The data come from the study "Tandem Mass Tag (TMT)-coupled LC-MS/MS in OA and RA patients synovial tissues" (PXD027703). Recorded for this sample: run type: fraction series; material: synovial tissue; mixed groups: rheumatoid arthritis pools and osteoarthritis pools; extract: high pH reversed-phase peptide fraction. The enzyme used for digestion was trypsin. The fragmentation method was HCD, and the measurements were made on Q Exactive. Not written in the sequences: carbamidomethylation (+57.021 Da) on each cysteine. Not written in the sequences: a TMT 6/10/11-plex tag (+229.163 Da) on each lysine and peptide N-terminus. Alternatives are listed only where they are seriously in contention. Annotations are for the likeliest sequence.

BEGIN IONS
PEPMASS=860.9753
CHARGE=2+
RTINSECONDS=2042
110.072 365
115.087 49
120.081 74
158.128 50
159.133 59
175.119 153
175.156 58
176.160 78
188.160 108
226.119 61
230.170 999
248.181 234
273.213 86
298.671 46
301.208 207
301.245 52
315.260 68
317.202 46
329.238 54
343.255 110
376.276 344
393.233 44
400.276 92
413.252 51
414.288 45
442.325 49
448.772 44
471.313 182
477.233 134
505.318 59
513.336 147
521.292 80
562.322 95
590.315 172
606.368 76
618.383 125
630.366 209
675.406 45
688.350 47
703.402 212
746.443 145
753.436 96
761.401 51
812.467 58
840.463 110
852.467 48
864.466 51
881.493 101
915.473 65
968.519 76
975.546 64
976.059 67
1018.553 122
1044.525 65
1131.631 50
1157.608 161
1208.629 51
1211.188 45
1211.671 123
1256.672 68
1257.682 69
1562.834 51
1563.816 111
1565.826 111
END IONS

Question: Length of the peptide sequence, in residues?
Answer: Its length is 10 residues.

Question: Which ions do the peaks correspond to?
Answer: 376.276 y1, 505.318 y2, 606.368 y3, 753.436 y4, 881.493 y5, 1018.553 y6, 1131.631 y7, 317.202 b1, 477.233 b2, 590.315 b3, 703.402 b4, 840.463 b5, 968.519 b6, 864.466 y5-17, 562.322 a3, 675.406 a4, 812.467 a5, 852.467 p-17^2+, 110.072 H immonium, 120.081 F immonium, 230.170 intact tag

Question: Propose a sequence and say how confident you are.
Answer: SCLLHQFTEK
Certainty: 99%

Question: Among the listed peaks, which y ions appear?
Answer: y1, y2, y3, y4, y5, y6 and y7.

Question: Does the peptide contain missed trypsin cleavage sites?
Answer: There are none.

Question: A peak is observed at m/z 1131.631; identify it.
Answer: The m/z 1131.631 peak is y7, meaning the last 7 residues (LHQFTEK), charge 1+.

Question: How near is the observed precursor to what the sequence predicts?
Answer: Theory gives m/z 860.9765; the error is then -1.3 ppm.